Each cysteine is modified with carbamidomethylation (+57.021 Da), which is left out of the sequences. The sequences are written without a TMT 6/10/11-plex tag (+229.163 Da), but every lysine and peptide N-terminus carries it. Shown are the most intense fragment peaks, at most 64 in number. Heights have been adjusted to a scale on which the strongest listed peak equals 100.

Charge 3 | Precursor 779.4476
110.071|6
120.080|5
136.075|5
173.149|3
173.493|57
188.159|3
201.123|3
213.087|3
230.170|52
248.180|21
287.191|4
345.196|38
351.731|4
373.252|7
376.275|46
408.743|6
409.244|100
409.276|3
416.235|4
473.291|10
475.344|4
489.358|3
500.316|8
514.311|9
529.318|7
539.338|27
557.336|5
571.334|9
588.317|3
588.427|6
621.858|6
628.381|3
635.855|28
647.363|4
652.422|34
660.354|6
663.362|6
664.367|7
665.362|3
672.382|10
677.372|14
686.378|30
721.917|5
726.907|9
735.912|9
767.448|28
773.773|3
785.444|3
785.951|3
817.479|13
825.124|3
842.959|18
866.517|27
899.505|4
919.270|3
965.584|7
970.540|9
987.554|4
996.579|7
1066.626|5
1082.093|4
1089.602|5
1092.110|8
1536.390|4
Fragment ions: 136.075: Y immonium, 201.123: internal TV, 213.087: internal DP, 230.170: tag ion, 345.196: b1, 351.731: b2 2+, 376.275: y1, 409.244: b3 2+, 473.291: internal KD, 514.311: b5 2+, 539.338: y2, 571.334: b6 2+, 635.855: b7 2+, 652.422: y3, 677.372: b8-H2O 2+, 686.378: b8 2+, 726.907: b9-H2O 2+, 735.912: b9 2+, 767.448: y4, 773.773: precursor-NH3 3+, 785.444: b10 2+, 785.951: b10 2+ isotope, 817.479: b3, 842.959: b11 2+, 866.517: y5, 899.505: b12 2+, 965.584: y6, 996.579: y13 2+, 1066.626: y7
Shortlist:
* N[+0.9840]KDPLNETVVDLYK [99%]
PTMs: deamidation on N1 | Elemental formula: C97[13C]12H177N20[15N]3O32 | Monoisotopic mass: 2335.3244 Da | Mass error: -1.5 ppm | Residues whose order the peaks leave open: P4-L5

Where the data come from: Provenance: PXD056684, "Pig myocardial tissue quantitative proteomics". Species: Sus scrofa domesticus. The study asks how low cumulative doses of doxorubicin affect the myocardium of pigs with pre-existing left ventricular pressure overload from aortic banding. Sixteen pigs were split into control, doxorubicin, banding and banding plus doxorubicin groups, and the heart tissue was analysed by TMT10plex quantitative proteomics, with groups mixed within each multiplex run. The sample: strain: Large White; material: myocardial tissue. The peptides result from digestion with trypsin. Setup: Orbitrap Fusion, HCD.